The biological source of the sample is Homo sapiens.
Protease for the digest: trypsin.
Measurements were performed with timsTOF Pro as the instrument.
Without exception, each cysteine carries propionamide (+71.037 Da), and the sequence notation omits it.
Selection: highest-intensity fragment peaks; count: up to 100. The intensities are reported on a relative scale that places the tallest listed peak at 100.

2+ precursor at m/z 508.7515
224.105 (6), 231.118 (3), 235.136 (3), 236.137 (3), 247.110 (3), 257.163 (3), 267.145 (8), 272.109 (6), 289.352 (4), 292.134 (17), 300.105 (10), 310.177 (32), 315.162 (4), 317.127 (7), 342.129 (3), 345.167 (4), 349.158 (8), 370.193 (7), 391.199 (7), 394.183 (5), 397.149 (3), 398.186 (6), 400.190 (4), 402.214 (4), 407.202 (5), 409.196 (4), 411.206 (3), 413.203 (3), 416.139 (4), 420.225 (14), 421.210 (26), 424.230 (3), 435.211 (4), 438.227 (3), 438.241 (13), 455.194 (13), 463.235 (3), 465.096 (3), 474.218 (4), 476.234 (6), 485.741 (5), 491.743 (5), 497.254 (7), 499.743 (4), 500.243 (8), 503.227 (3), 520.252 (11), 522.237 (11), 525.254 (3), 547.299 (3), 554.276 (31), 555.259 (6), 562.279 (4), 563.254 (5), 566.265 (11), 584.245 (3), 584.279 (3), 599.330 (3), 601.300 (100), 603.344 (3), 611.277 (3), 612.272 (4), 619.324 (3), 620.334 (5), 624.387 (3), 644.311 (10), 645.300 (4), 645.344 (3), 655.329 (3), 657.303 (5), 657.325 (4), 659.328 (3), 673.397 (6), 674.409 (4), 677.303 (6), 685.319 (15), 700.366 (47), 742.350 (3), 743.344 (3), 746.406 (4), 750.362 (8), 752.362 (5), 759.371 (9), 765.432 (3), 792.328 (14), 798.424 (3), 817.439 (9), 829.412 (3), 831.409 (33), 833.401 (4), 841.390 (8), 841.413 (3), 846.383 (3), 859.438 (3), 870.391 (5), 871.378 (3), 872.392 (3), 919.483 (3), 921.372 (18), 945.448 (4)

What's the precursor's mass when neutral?
1015.488 Da. Working: subtract the proton mass 1.00728 from the m/z, then multiply by 2.

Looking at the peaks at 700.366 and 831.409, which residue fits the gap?
The match is methionine (M): gap 131.043, residue mass 131.040.

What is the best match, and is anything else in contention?
ANMVYQYK
Estimated probability: 99%

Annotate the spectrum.
601.300: y4 | 700.366: y5 | 831.409: y6 | 310.177: y2 | 421.210: y3-NH3 | 420.225: y3-H2O | 438.241: y3 | 455.194: internal-YQY | 522.237: internal-MVYQ | 300.105: b3-NH3 | 500.243: prec-NH3 2+ | 391.199: internal-VYQ | 317.127: b3 | 398.186: b4-H2O | 394.183: internal-MVY | 870.391: b7 | 945.448: y7 | 499.743: prec-H2O 2+ | 584.279: y4-NH3

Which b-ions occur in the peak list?
b3 and b7.

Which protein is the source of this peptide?
Proteasome subunit beta type-5 (PSMB5, P28074), residues 143 to 150.